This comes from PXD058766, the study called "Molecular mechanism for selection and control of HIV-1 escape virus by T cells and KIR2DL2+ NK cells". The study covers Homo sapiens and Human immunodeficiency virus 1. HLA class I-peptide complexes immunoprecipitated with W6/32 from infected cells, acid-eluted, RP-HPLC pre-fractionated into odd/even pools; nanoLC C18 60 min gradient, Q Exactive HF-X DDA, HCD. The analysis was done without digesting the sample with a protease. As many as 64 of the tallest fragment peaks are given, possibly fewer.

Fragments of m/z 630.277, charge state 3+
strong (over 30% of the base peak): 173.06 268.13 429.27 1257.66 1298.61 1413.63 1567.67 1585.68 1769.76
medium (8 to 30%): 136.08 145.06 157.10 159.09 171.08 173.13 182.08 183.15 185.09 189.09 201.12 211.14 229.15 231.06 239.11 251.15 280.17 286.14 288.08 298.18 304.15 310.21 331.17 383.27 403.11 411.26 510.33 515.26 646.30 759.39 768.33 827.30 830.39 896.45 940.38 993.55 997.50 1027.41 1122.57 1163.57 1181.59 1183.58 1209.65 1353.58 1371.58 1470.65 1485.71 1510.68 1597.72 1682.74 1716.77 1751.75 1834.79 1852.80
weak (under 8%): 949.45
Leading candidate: GDDDWTHLSSKEVDPST, 0.99
Mods: none; Formula: C79H117N21O33; Theoretical neutral mass: 1887.8123 Da; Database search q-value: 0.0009; Taxon: Homo sapiens; Residues the ladder does not order: G1-D2, W5-H7, S10-E12
Peak annotations: 145.06 = a(2), 159.09 = immonium W, 173.06 = b(2), 189.09 = y(2)-H2O, 286.14 = y(3)-H2O, 288.08 = b(3), 304.15 = y(3), 403.11 = b(4), 827.30 = b(7), 940.38 = b(8), 949.45 = y(9), 1027.41 = b(9), 1181.59 = y(11)-H2O, 1353.58 = b(12)-H2O, 1371.58 = b(12), 1470.65 = b(13), 1567.67 = b(14)-H2O, 1585.68 = b(14), 1682.74 = b(15), 1716.77 = y(15), 1751.75 = b(16)-H2O, 1769.76 = b(16)